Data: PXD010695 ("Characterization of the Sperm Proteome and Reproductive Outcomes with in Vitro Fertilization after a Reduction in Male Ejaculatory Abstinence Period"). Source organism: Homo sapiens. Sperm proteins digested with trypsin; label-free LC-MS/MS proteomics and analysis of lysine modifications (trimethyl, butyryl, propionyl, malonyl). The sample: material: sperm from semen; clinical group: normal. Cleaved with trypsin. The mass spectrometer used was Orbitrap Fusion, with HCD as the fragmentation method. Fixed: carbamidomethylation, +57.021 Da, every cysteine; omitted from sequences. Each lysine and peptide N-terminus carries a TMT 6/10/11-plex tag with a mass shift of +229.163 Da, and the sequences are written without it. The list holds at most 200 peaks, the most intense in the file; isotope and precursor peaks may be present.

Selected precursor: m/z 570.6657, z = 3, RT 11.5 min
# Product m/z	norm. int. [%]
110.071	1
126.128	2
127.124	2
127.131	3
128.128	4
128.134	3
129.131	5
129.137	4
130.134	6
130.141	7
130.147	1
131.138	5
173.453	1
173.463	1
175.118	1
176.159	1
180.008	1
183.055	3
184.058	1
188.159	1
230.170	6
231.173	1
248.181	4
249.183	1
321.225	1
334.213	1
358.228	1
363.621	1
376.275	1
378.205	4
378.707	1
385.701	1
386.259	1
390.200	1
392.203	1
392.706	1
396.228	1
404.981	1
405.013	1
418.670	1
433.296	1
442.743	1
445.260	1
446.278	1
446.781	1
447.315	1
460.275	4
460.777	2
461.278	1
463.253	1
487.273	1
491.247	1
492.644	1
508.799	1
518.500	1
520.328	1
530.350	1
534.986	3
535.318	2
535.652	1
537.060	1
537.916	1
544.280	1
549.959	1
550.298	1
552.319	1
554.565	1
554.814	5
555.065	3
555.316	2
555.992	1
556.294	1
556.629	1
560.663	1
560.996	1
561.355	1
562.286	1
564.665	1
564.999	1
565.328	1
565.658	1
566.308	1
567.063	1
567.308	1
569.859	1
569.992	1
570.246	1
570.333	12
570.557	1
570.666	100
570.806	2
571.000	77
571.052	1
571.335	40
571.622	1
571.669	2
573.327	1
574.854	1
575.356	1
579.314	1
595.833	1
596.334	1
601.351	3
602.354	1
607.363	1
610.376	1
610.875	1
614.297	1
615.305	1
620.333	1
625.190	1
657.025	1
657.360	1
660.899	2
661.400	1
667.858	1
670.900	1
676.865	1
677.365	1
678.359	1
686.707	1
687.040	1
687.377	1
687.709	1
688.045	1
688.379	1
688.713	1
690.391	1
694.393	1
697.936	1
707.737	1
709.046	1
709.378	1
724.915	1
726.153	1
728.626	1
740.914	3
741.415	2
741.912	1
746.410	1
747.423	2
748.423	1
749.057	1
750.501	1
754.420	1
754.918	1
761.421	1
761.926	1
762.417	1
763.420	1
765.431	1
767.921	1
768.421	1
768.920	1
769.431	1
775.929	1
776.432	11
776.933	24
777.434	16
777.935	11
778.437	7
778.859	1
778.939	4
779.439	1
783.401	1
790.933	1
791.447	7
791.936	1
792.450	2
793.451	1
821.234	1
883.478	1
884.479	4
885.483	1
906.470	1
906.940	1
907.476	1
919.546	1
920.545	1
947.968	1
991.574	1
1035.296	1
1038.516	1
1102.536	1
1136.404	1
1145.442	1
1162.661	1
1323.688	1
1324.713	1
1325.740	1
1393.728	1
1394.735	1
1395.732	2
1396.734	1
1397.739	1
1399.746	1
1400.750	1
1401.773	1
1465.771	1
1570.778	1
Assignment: CTAKPSSSGK, 0.99
Modified residues: only the fixed ones; Formula: C64[13C]12H131N16[15N]3O22S; Calculated mass: 1708.9750 Da; Precursor mass error: +0.1 ppm; Source protein: Serine/threonine-protein phosphatase 2A 56 kDa regulatory subunit delta isoform (PPP2R5D, Q14738); Residues: 17-26; Observed mass: 1708.975 Da; Residues whose order the peaks leave open: none
Interpreted peaks: 126.128 (tag reporter); 127.124 (tag reporter); 127.131 (tag reporter); 128.128 (tag reporter); 128.134 (tag reporter); 129.131 (tag reporter); 129.137 (tag reporter); 130.134 (tag reporter); 130.141 (tag reporter); 130.147 (tag reporter); 131.138 (tag reporter); 230.170 (tag ion); 231.173 (tag ion isotope); 376.275 (y1); 390.200 (b1); 396.228 (y6²⁺); 433.296 (y2); 460.275 (b4²⁺); 460.777 (b4²⁺ isotope); 461.278 (b4²⁺ 2nd isotope); 463.253 (a2); 491.247 (b2); 508.799 (b5²⁺); 520.328 (y3); 544.280 (b3-H2O); 552.319 (b6²⁺); 562.286 (b3); 564.665 (prec-H2O³⁺); 564.999 (prec-H2O³⁺ isotope); 565.328 (prec-H2O³⁺ 2nd isotope); 565.658 (prec-H2O³⁺ 3rd isotope); 570.666 (prec³⁺); 571.000 (prec³⁺ isotope); 571.335 (prec³⁺ 2nd isotope); 571.669 (prec³⁺ 3rd isotope); 574.854 (y7²⁺); 575.356 (y7²⁺ isotope); 595.833 (b7²⁺); 596.334 (b7²⁺ isotope); 607.363 (y4); 610.376 (y8²⁺); 610.875 (y8²⁺ isotope); 660.899 (y9²⁺); 661.400 (y9²⁺ isotope); 667.858 (b9²⁺); 694.393 (y5); 791.447 (y6); 792.450 (y6 isotope); 793.451 (y6 2nd isotope); 919.546 (b4); 920.545 (b4 isotope)